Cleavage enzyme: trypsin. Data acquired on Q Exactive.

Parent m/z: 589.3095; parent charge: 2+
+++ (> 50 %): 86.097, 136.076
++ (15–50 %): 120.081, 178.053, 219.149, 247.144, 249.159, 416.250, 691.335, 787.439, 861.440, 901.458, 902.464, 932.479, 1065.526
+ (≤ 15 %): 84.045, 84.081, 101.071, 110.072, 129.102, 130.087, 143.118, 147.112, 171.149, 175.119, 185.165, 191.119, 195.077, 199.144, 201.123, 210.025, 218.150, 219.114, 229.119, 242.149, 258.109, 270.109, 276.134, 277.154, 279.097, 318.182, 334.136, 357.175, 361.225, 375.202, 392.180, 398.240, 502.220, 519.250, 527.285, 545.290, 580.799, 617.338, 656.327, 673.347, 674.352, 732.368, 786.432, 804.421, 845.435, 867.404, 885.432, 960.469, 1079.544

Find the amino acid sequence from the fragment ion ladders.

Taking the precursor at m/z 589.3095 with its charge of 2+, we get a neutral mass of 1176.604 Da.

The y series goes from the C-terminus, and its starting value is water plus a proton (19.018):
y1 147.112: +128.094 = K
y2 218.150: +71.038 = A
y4 416.250: +198.100 = perhaps P + T (order unknown)
y5 545.290: +129.040 = E
y6 673.347: +128.057 = Q
y7 786.432: +113.085 = L/I
y8 901.458: +115.026 = D
MH+ minus the last y ion: 276.15 = perhaps L/I + Y (order unknown)

Start at 1.007 (a proton) and follow the b series from the N-terminus:
b2 277.154: +276.147 = perhaps L/I + Y (order unknown)
b3 392.180: +115.026 = D
b(n) 960.469: +568.289 = a gap, left open
Whole peptide (MH+, less water) minus the last b ion: 199.13 = perhaps A + K (order unknown)

What the steps support is (276.147 Da)DLQE(198.100 Da)AK; they leave the rest open. Any L could be I.

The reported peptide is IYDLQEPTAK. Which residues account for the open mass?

IY weighs 276.147, for the gap of 276.147.
PT weighs 198.100, for the gap of 198.100.
The peptide's calculated mass is 1176.603 Da.

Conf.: 99%
Labelled peaks: {"imm E-H2O": 84.045, "imm K-NH3": 84.081, "imm L/I": 86.097, "imm Q": 101.071, "y1-H2O": 129.102, "y1-NH3": 130.087, "imm Y": 136.076, "y1": 147.112, "y2-NH3": 201.123, "y2": 218.150, "int. DL": 229.119, "int. LQ": 242.149, "a2": 249.159, "int. QE": 258.109, "b2": 277.154, "int. YD": 279.097, "int. DLQ": 357.175, "b3": 392.180, "y4-H2O": 398.240, "y4": 416.250, "y5-H2O": 527.285, "y5": 545.290, "precursor-NH3 2+": 580.799, "y6-NH3": 656.327, "y6": 673.347, "y7": 786.432, "y8": 901.458, "b8": 960.469}
Likely co-fragmented peptide: VFAGITANTER (2+), giving y1 175.119, b2 247.144, b3 318.182, b4 375.202, y4 519.250, y6 691.335, y7 804.421, y8 861.440, y9 932.479, y10 1079.544